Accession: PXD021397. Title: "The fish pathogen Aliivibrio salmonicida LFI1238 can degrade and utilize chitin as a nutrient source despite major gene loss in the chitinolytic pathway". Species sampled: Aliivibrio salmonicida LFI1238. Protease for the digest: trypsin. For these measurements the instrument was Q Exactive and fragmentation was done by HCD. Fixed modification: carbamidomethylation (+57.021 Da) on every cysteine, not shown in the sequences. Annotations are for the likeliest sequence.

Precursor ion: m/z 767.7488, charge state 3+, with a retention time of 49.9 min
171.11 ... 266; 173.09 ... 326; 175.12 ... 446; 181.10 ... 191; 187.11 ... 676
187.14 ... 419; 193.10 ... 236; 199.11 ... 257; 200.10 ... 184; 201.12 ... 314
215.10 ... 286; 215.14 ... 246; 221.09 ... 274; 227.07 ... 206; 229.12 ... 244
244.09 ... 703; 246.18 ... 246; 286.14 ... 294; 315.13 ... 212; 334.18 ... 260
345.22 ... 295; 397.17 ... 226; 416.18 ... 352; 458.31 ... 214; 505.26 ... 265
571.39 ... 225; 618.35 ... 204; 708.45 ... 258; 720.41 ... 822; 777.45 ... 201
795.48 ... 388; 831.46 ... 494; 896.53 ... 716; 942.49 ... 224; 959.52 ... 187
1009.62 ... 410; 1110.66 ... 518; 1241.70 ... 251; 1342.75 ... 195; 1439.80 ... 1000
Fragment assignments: 171.11 = int. LG; 173.09 = b2; 175.12 = y1; 181.10 = int. PT-H2O; 187.14 = int. TL-CO; 193.10 = int. GY-CO; 199.11 = int. PT; 200.10 = int. AQ; 201.12 = int. DL-CO; 215.14 = int. TL; 221.09 = int. GY; 229.12 = int. DL; 244.09 = int. QD; 286.14 = int. DLG; 315.13 = int. AQD; 334.18 = int. LGY; 345.22 = y3; 416.18 = b4; 458.31 = y4; 571.39 = y5; 708.45 = y6; 720.41 = y13²⁺; 795.48 = y7; 896.53 = y8; 1009.62 = y9; 1110.66 = y10; 1241.70 = y11; 1342.75 = y12; 1439.80 = y13
Leading candidate: TAQDLGYLPTMTLTSHLIAVR [99%]
Elemental formula: C102H169N27O31S
Monoisotopic mass: 2300.2199 Da
Mass error: +2.0 ppm
Explained intensity: 77%
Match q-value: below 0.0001
Source protein: Alanine racemase (alr, B6ELK6)
Position in protein: 224-244
Taxon: Aliivibrio salmonicida
Precursor neutral mass: 2300.225 Da